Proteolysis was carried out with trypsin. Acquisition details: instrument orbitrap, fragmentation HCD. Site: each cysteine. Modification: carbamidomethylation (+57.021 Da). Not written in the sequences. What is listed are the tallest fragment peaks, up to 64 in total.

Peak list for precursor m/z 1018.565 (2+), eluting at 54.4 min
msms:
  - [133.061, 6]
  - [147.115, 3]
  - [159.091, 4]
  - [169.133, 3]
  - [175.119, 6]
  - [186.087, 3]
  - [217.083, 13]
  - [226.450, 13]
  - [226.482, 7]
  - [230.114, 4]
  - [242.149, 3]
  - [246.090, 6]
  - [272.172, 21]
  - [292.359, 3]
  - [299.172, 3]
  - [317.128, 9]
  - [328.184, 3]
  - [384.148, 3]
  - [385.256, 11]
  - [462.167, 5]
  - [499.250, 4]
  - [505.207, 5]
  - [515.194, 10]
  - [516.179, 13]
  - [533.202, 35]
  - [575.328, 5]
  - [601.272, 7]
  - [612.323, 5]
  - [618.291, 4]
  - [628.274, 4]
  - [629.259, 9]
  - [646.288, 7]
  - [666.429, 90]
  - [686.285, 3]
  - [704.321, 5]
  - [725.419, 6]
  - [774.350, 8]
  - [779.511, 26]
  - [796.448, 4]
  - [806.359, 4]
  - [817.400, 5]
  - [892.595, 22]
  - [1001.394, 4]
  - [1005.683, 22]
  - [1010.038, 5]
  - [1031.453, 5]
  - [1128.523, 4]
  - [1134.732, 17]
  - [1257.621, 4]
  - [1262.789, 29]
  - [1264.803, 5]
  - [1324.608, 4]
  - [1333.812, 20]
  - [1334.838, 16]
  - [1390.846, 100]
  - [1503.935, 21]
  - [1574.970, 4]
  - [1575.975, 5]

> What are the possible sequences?
SEMNAIGAQEILLPALLPR
Confidence: 99%

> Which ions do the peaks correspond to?
- y13, 1390.846
- y6, 666.429
- b5, 533.202
- y11, 1262.789
- y7, 779.511
- y9, 1005.683
- y8, 892.595
- y2, 272.172
- y14, 1503.935
- y12, 1333.812
- y10, 1134.732
- b2, 217.083
- b5-NH3, 516.179
- y3, 385.256
- b5-H2O, 515.194
- int MNA, 317.128
- b6-NH3, 629.259
- b8, 774.350
- b6, 646.288
- y1, 175.119
- int MN, 246.090
- b10, 1031.453
- parent-NH3^2, 1010.038
- y15 isotope, 1575.975
- b4, 462.167
- a5, 505.207
- y15, 1574.970
- b12, 1257.621
- b6-H2O, 628.274
- a6, 618.291
- b7-NH3, 686.285
- int AIG, 242.149
- int NA, 186.087
- int NAI, 299.172

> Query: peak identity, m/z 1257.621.
For m/z 1257.621, the assignment is b12: the first 12 residues (SEMNAIGAQEIL), charge 1+.

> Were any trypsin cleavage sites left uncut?
Zero.